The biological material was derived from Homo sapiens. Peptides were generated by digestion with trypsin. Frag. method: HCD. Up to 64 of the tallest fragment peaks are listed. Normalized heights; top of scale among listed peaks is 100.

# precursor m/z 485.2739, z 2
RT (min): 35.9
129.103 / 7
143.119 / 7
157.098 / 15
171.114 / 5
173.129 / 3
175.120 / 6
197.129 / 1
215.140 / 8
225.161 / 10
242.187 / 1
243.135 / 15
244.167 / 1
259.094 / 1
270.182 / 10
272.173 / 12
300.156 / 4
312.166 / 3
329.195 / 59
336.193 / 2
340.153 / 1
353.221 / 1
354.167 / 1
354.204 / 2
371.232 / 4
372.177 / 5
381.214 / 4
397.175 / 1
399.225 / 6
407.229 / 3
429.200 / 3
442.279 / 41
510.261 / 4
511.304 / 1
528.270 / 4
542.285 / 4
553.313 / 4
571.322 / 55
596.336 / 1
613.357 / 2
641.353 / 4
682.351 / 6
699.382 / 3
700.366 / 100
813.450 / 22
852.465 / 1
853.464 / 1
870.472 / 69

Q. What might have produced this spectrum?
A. VGIQ[Deamidated]ELGPR
How sure: 0.99

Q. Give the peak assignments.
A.
129.103,a2
143.119,GI-28 internal
157.098,b2
171.114,GI internal
175.120,y1
215.140,IQ[Deamidated]-28 internal
242.187,a3
243.135,IQ[Deamidated] internal
259.094,Q[Deamidated]E internal
270.182,b3
272.173,y2
300.156,GIQ[Deamidated] internal
312.166,y3-17
329.195,y3
354.167,IQ[Deamidated]E-18 internal
371.232,a4
372.177,IQ[Deamidated]E internal
381.214,b4-18
399.225,b4
407.229,y7(2+)
429.200,GIQ[Deamidated]E internal
442.279,y4
510.261,b5-18
528.270,b5
553.313,y5-18
571.322,y5
613.357,a6
641.353,b6
682.351,y6-18
700.366,y6
813.450,y7
852.465,y8-18
853.464,y8-18 M+1
870.472,y8

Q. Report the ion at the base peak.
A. Assignment for m/z 700.366: y6, i.e. the last 6 residues (QELGPR), charge 1+.

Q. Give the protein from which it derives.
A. Ribosome production factor 1 (RPF1, Q9H9Y2), residues 303 to 311.

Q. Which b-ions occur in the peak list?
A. b2, b3, b4, b5 and b6.